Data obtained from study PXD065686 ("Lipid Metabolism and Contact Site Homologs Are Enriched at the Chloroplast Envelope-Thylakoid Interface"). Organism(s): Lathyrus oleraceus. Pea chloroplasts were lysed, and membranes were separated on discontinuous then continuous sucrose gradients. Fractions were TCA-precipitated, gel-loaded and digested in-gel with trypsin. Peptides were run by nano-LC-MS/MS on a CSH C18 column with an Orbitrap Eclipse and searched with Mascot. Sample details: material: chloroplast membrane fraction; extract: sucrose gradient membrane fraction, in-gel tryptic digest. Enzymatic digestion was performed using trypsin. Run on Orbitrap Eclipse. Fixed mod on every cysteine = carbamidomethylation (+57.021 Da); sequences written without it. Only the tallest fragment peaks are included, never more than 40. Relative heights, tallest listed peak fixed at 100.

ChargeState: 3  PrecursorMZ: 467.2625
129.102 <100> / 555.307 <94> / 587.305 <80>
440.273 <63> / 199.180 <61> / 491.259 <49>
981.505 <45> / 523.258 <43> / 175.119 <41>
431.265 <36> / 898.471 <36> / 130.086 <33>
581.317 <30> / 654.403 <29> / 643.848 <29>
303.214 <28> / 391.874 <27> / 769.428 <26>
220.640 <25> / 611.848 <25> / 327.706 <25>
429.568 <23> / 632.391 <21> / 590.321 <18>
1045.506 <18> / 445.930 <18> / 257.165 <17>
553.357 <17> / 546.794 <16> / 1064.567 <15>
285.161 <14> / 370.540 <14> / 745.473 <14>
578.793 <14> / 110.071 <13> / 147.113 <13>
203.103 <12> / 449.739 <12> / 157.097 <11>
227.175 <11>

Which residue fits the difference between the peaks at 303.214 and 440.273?
The distance between the peaks is 137.059, which fits the residue mass of histidine (H), 137.059.

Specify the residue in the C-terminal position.
Arginine, symbol R.

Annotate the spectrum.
{"immonium H": 110.071, "y(1)": 175.119, "a(2)": 199.180, "y(3)^2+": 220.640, "b(2)": 227.175, "y(2)": 303.214, "y(5)^2+": 327.706, "y(9)^3+": 391.874, "y(10)^3+": 429.568, "y(3)": 440.273, "parent-64^3+": 445.930, "y(7)^2+": 449.739, "y(8)-64^2+": 491.259, "y(8)^2+": 523.258, "y(4)": 553.357, "y(9)-64^2+": 555.307, "y(9)-17^2+": 578.793, "y(9)^2+": 587.305, "y(10)-64^2+": 611.848, "y(10)^2+": 643.848, "y(5)": 654.403, "y(6)": 769.428, "y(7)": 898.471, "y(8)-64": 981.505, "y(8)": 1045.506}

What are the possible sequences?
LLKM[Oxidation]EDTLHKR (prob. 0.99)